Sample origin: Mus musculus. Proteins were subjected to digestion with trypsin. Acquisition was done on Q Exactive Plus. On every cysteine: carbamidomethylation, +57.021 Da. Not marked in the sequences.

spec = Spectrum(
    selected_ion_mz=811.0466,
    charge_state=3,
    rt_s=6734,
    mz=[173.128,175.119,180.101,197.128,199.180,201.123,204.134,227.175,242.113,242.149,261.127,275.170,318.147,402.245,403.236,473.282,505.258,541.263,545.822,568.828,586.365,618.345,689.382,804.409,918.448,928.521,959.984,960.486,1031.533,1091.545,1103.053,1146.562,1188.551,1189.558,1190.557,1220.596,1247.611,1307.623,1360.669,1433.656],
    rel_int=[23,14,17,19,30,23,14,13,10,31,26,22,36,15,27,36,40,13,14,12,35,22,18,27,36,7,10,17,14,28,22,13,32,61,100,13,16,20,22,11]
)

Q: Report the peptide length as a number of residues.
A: It contains 24 residues.

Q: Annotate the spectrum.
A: y2 = 204.134, b3 = 242.149, y3 = 275.170, y5 = 505.258, y6 = 618.345, y7 = 689.382, y8 = 804.409, y9 = 918.448, y10 = 1031.533, y11 = 1146.562, y12 = 1247.611

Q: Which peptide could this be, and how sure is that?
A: AAVFSSSGYQGETDLNDAITEAGK, firm

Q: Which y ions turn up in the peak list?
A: y2, y3, y5, y6, y7, y8, y9, y10, y11 and y12.

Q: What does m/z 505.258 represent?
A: Ion y5 is the peak at m/z 505.258: the last 5 residues (TEAGK), charge 1+.

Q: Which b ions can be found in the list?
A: b3.